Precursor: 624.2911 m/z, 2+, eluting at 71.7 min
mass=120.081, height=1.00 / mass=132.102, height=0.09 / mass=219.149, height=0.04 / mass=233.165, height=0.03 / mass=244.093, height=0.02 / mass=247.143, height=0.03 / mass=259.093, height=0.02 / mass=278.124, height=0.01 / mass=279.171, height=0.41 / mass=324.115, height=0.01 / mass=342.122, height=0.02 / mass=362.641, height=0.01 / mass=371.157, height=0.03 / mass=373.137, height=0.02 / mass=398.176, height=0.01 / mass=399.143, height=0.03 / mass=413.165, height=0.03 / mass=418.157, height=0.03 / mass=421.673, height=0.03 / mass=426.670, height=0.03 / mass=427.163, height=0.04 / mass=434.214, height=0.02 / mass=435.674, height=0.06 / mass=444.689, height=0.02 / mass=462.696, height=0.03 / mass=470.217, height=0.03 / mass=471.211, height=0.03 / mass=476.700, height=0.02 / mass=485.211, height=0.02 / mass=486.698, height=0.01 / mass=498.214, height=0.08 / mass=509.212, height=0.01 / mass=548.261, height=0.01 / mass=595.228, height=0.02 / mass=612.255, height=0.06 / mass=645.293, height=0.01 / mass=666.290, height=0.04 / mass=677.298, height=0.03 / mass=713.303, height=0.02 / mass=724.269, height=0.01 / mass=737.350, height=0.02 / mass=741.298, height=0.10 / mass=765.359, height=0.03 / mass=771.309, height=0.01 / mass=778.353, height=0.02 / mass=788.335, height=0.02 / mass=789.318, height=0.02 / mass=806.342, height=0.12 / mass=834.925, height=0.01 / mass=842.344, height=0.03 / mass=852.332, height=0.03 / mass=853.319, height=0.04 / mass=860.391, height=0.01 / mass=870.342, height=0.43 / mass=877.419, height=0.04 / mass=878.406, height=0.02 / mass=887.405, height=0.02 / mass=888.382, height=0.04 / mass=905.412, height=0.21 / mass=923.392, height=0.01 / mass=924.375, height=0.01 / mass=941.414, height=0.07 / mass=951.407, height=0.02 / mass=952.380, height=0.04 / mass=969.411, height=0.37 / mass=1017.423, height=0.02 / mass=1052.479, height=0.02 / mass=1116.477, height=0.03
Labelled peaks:
* 120.081 = Imm-F
* 870.342 = b(8)
* 279.171 = y(2)
* 969.411 = b(9)
* 905.412 = b(9)-CH4SO
* 806.342 = b(8)-CH4SO
* 741.298 = b(7)
* 132.102 = y(1)
* 498.214 = b(5)
* 941.414 = a(9)
* 435.674 = b(8)++
* 612.255 = b(6)
* 853.319 = b(8)-NH3
* 952.380 = b(9)-NH3
* 219.149 = internal VF-CO
* 427.163 = b(8)-NH3++
* 1116.477 = b(10)
* 247.143 = internal VF
* 470.217 = a(5)
* 842.344 = a(8)
* 852.332 = b(8)-H2O
* 371.157 = b(7)++
* 426.670 = b(8)-H2O++
* 399.143 = b(4)
* 677.298 = b(7)-CH4SO
* 951.407 = b(9)-H2O
* 434.214 = b(5)-CH4SO
* 485.211 = b(9)++
* 259.093 = internal EE
* 373.137 = internal NEE
* 1052.479 = b(10)-CH4SO
* 244.093 = internal NE
* 342.122 = b(3)
* 476.700 = b(9)-NH3++
* 713.303 = a(7)
* 595.228 = b(6)-NH3
* 278.124 = b(3)-CH4SO
* 324.115 = b(3)-H2O
* 362.641 = b(7)-NH3++
* 548.261 = b(6)-CH4SO
* 724.269 = b(7)-NH3
Ranked matches:
  GM[+15.9949]HGVNEEVFL | 0.99
Mass error: +1.9 ppm
Share of listed intensity explained: 87%
Backbone bonds with an ion: 8 of 10
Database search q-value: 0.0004
Source protein: L-lactate dehydrogenase A chain (ldha, Q9PVK5)
Precursor neutral mass: 1246.568 Da
Termini: one end was not made by the enzyme
Order taken from the database: G1-H3

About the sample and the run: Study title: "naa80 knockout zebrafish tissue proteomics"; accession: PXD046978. This one is from Danio rerio. Recorded for this sample: material: gut; genotype: wild type. Protease for the digest: trypsin. Peptides were fragmented with HCD and the spectra were recorded on Orbitrap Exploris 480.